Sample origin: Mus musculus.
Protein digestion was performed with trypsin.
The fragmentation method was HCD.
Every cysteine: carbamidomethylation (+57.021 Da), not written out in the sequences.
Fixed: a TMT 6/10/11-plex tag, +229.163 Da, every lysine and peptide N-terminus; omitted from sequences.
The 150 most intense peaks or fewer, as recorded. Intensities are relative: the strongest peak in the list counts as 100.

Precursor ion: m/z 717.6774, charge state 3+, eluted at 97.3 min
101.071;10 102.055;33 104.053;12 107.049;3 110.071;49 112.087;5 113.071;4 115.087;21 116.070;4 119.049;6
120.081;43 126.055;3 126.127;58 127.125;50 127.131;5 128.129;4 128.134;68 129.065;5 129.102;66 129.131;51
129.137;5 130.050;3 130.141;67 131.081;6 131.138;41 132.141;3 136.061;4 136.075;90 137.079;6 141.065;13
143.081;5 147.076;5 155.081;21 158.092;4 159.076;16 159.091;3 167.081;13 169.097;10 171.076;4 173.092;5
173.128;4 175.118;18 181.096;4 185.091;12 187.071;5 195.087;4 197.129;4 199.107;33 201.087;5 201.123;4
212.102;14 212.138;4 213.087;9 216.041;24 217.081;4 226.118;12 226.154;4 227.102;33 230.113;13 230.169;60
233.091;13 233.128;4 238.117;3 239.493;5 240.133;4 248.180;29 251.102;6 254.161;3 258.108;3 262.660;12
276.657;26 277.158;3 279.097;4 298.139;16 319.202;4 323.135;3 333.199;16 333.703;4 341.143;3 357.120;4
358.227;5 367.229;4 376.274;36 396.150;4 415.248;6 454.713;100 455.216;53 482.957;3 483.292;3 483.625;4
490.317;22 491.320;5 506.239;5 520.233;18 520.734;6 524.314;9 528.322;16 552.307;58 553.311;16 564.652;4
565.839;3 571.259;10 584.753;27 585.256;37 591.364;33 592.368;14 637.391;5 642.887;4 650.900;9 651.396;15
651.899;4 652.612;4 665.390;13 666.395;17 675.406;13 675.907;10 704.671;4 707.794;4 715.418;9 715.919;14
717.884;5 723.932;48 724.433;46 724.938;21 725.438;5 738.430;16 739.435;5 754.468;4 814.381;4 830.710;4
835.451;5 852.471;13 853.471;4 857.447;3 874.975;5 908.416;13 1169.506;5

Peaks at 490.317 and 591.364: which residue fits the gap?
A residue mass of 101.048, that of threonine (T), matches the observed gap of 101.047.

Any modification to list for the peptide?
Yep: phosphorylation on Y5.

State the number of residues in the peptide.
Length: 13 residues.

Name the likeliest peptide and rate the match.
QGHIY[Phospho]MEMNFTNK 0.99

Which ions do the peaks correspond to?
Imm-Q at 101.071, Imm-E at 102.055, Imm-M at 104.053, Imm-H at 110.071, Imm-F at 120.081, reporter ion at 126.127, reporter ion at 127.125, reporter ion at 127.131, reporter ion at 128.129, reporter ion at 128.134, reporter ion at 129.131, reporter ion at 129.137, reporter ion at 130.141, reporter ion at 131.138, reporter ion iso1 at 132.141, Imm-Y at 136.075, Imm-Y iso1 at 137.079, int. GH at 195.087, Imm-Y(ph) at 216.041, intact tag at 230.169, b(3)++ at 276.657, b(3)++ iso1 at 277.158, b(4)++ at 333.199, b(4)++ iso1 at 333.703, int. IY[Phospho] at 357.120, b(1)+ at 358.227, y(1)+ at 376.274, b(2)+ at 415.248, b(5)++ at 454.713, b(5)++ iso1 at 455.216, y(2)+ at 490.317, y(2)+ iso1 at 491.320, b(6)++ at 520.233, b(6)++ iso1 at 520.734, a(3)+ at 524.314, b(3)+ at 552.307, b(3)+ iso1 at 553.311, b(7)++ at 584.753, b(7)++ iso1 at 585.256, y(3)+ at 591.364, y(3)+ iso1 at 592.368, a(4)+ at 637.391, b(4)+ at 665.390, y(4)+ at 738.430, y(4)+ iso1 at 739.435, y(5)-NH3+ at 835.451, y(5)+ at 852.471, y(5)+ iso1 at 853.471, b(5)+ at 908.416

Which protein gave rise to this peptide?
AP-2 complex subunit beta (Ap2b1, Q9DBG3), residues 733 to 745.

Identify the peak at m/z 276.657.
At m/z 276.657: b(3)++, corresponding to the first 3 residues (QGH), charge 2+.

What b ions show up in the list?
b1, b2, b3, b4, b5, b6 and b7.

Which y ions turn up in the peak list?
y1, y2, y3, y4 and y5.